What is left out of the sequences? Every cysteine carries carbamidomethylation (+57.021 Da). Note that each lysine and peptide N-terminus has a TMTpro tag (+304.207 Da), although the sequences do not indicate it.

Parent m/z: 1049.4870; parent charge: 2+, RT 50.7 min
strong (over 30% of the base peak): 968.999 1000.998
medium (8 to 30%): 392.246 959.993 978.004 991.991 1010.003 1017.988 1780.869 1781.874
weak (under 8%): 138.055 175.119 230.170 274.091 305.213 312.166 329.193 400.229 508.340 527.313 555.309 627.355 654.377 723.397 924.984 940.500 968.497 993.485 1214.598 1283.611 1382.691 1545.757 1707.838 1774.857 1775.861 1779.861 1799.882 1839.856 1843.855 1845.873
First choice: SYVS(ph)SGEM(ox)MVGGLAPGR
Conf.: 0.40
Other possibilities: SYVS(ph)SGEMM(ox)VGGLAPGR, 0.35; SYVSS(ph)GEM(ox)MVGGLAPGR, 0.15
The peaks do not settle the modification site.
From protein: Glial fibrillary acidic protein (GFAP, P14136) | Taxon: Homo sapiens | Observed mass: 2096.959 Da
Assigned peaks for the first candidate: y_1 (175.119), whole tag (305.213), y_3-NH3 (312.166), y_3 (329.193), b_1 (392.246), y_4 (400.229), a_2 (527.313), b_2 (555.309), y_7 (627.355), b_3 (654.377), b_4-H3PO4 (723.397), y_10-CH4SO (940.500)

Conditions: The biological material was derived from Homo sapiens. Experimental condition: run type: fraction series; extract: Fe-NTA phosphopeptide enrichment; fraction: 4. The proteins had been digested by trypsin. Setup: Orbitrap Ascend, HCD.